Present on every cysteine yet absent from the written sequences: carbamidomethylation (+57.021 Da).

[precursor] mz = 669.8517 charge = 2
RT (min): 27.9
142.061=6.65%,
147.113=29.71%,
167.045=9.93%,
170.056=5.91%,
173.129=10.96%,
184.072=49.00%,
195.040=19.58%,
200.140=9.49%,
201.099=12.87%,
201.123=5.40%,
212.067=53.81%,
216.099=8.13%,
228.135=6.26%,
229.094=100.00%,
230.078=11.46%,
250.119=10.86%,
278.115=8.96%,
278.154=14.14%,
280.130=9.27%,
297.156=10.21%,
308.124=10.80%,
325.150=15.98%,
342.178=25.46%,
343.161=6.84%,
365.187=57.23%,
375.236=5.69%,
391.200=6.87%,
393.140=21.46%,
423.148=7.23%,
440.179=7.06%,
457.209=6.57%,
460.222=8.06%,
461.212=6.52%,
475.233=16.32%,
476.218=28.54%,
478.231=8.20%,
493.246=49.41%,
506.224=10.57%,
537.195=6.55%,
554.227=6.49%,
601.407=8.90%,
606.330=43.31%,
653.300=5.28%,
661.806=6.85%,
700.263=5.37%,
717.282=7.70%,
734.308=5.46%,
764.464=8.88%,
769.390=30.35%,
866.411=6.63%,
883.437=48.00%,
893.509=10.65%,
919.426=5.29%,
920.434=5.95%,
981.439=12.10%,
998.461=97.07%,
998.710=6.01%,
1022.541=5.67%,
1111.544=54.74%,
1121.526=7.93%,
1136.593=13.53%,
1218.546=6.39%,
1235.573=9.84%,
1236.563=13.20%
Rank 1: TTNEEYIILSR
Confidence in the match: 0.90
PTMs: none
Calculated monoisotopic mass: 1337.6827 Da
Mass error: +4.6 ppm
Intensity explained: 5%
Backbone bonds with an ion: 6 of 10
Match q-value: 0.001
Observed mass: 1337.689 Da
Peak identities:
142.061=6.65% "?",
147.113=29.71% "?",
167.045=9.93% "?",
170.056=5.91% "?",
173.129=10.96% "?",
184.072=49.00% "?",
195.040=19.58% "?",
200.140=9.49% "?",
201.099=12.87% "?",
201.123=5.40% "?",
212.067=53.81% "?",
216.099=8.13% "?",
228.135=6.26% "?",
229.094=100.00% "?",
230.078=11.46% "?",
250.119=10.86% "?",
278.115=8.96% "?",
278.154=14.14% "?",
280.130=9.27% "?",
297.156=10.21% "?",
308.124=10.80% "?",
325.150=15.98% "?",
342.178=25.46% "?",
343.161=6.84% "?",
365.187=57.23% "?",
375.236=5.69% "y3",
391.200=6.87% "?",
393.140=21.46% "?",
423.148=7.23% "?",
440.179=7.06% "?",
457.209=6.57% "?",
460.222=8.06% "?",
461.212=6.52% "?",
475.233=16.32% "?",
476.218=28.54% "?",
478.231=8.20% "?",
493.246=49.41% "?",
506.224=10.57% "?",
537.195=6.55% "?",
554.227=6.49% "?",
601.407=8.90% "y5",
606.330=43.31% "?",
653.300=5.28% "?",
661.806=6.85% "?",
700.263=5.37% "?",
717.282=7.70% "?",
734.308=5.46% "?",
764.464=8.88% "y6",
769.390=30.35% "?",
866.411=6.63% "?",
883.437=48.00% "?",
893.509=10.65% "y7",
919.426=5.29% "?",
920.434=5.95% "?",
981.439=12.10% "?",
998.461=97.07% "?",
998.710=6.01% "?",
1022.541=5.67% "y8",
1111.544=54.74% "?",
1121.526=7.93% "?",
1136.593=13.53% "y9",
1218.546=6.39% "?",
1235.573=9.84% "?",
1236.563=13.20% "?"
Apparently also in the isolation window: NNLDNYIQSMK [z=2] - 147.11 = y1, 229.09 = b2, 278.15 = y2, 342.18 = b3, 365.19 = y3, 493.25 = y4, 606.33 = y5, 734.31 = b6, 769.39 = y6, 883.44 = y7, 998.46 = y8, 1111.54 = y9

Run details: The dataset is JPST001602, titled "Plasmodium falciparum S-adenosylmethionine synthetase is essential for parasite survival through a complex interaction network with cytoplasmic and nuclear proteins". Conditions of this sample: organism: Plasmodium falciparum; strain: NF54; extract: streptavidin pull-down of biotinylated proteins; method: nanoLC-MS/MS Orbitrap Exploris 480 DDA positive mode. Protease used: trypsin. Frag. method: HCD.